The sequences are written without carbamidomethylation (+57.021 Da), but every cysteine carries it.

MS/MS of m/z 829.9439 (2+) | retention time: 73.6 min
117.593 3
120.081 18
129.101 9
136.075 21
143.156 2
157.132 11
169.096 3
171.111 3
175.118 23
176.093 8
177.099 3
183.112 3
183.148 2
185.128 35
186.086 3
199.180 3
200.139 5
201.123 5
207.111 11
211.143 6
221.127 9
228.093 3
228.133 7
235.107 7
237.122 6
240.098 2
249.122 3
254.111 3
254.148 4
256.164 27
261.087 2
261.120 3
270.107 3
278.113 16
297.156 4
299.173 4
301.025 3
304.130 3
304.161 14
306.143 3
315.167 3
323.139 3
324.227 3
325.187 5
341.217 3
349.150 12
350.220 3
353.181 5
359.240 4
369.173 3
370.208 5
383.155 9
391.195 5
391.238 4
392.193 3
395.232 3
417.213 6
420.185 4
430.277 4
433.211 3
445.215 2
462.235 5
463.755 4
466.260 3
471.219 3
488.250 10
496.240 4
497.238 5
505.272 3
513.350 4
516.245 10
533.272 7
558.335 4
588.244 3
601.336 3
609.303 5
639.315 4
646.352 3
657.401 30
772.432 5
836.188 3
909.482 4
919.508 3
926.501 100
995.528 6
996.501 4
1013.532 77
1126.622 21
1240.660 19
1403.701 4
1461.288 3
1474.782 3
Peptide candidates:
1. LAAYNLSPGDVQAALR (0.99)
Modifications: none
Calculated monoisotopic mass: 1657.8788 Da
Precursor mass error: -3.3 ppm
Bond coverage: 12 of 15
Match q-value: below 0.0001
Taxon: Nitrospira moscoviensis
Peak annotations:
- imm(Y), 136.075
- a(2), 157.132
- y(1), 175.118
- int LS-H2O, 183.112
- b(2), 185.128
- int NL-CO, 200.139
- int LS, 201.123
- int AY-CO, 207.111
- int NL, 228.133
- int AY, 235.107
- b(3), 256.164
- int PGD, 270.107
- int YN, 278.113
- int NLS-H2O, 297.156
- int AAY, 306.143
- int NLS, 315.167
- int AYN, 349.150
- y(3), 359.240
- int PGDV, 369.173
- int VQAA, 370.208
- int YNL, 391.195
- int AAYN, 420.185
- y(4), 430.277
- int AYNL, 462.235
- y(9)(2+), 463.755
- a(5), 505.272
- b(5)-NH3, 516.245
- b(5), 533.272
- y(5), 558.335
- b(6), 646.352
- y(6), 657.401
- y(7), 772.432
- y(9)-NH3, 909.482
- y(9), 926.501
- y(10)-H2O, 995.528
- y(10)-NH3, 996.501
- y(10), 1013.532
- y(11), 1126.622
- y(12), 1240.660

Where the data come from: Organism(s): Nitrospira moscoviensis. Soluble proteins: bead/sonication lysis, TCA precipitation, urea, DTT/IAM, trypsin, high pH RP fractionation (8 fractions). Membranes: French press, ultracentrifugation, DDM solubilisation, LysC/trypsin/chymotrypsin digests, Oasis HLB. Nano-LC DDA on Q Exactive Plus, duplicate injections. Conditions of this sample: run type: fraction series; strain: M-1; genome: NZ_CP011801.1; material: cells; medium: NOB mineral salts medium with nitrite; setting: membrane bioreactor, steady state; extract: soluble protein fraction, high pH reversed-phase fractionated; fraction: high pH fraction 6. The digest was prepared with trypsin.